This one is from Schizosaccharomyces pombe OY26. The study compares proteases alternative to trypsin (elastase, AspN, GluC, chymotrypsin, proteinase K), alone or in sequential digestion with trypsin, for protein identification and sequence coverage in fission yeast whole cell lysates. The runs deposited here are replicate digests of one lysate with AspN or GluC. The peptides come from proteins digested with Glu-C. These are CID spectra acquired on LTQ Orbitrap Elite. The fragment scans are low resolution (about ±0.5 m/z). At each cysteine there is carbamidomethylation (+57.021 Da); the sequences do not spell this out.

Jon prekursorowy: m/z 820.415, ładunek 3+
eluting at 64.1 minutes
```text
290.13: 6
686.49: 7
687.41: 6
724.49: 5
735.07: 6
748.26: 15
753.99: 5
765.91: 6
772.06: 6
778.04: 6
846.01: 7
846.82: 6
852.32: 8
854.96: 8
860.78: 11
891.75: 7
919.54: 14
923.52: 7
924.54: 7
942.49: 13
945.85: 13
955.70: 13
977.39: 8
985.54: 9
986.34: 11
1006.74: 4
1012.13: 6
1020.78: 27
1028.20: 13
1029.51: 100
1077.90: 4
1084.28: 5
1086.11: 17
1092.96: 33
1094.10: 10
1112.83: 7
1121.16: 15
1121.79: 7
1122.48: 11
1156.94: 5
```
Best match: AFAISSYKRAQNAQATKAFEQE 99%
Modifications: none | Elemental formula: C108H167N31O35 | Matched intensity: 31% | Bonds covered: 11 of 21
Identified fragments: b20(2+) 1092.96 | y20(2+) 1121.16 | b18-H2O(2+) or b18-NH3(2+) 945.85 | b19(2+) 1028.20 | y15(2+) 860.78 | y10 1122.48 | y17(2+) 985.54 | b16(2+) 854.96 | y7 852.32 | b16-H2O(2+) 846.01 | y8 923.52 | y18(3+) 686.49 | b3 290.13